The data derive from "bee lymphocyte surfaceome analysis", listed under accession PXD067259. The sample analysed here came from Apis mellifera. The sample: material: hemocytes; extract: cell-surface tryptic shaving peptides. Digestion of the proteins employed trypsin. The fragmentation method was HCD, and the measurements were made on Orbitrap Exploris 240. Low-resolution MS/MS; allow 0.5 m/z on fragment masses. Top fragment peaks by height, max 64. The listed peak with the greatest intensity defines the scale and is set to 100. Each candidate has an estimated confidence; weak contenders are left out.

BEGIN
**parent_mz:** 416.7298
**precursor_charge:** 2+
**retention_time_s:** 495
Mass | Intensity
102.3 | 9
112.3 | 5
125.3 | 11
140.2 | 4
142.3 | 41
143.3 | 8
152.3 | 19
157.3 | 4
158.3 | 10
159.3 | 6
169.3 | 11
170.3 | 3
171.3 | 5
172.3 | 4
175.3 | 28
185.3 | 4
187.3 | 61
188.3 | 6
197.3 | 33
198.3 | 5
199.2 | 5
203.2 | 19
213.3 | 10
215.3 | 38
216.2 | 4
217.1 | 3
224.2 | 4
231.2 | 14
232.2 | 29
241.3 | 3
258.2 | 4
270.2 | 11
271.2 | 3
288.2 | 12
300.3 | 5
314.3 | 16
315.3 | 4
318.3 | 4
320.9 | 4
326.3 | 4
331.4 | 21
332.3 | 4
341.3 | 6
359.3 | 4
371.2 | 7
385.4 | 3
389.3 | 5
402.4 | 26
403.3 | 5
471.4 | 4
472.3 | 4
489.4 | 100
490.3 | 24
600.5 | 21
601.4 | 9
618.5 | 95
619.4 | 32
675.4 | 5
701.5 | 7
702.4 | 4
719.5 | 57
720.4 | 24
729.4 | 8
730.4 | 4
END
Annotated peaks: 175.3: y1, 187.3: a2, 197.3: b2-H2O, 215.3: b2, 232.2: y2, 314.3: y3-NH3, 326.3: b3-H2O, 331.4: y3, 385.4: y4-NH3, 402.4: y4, 471.4: y5-H2O, 489.4: y5, 490.3: y5 isotope, 600.5: y6-H2O, 618.5: y6, 619.4: y6 isotope, 701.5: y7-H2O, 719.5: y7, 720.4: y7 isotope
Rank 1: LTESAVGR (prob. 99%)
Mods: none
Monoisotopic mass: 831.4450 Da
Precursor mass error: +0.0 ppm
Matched intensity: 66%
Cleavages seen: 7 of 7
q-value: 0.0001
Species: Apis mellifera
Precursor neutral mass: 831.445 Da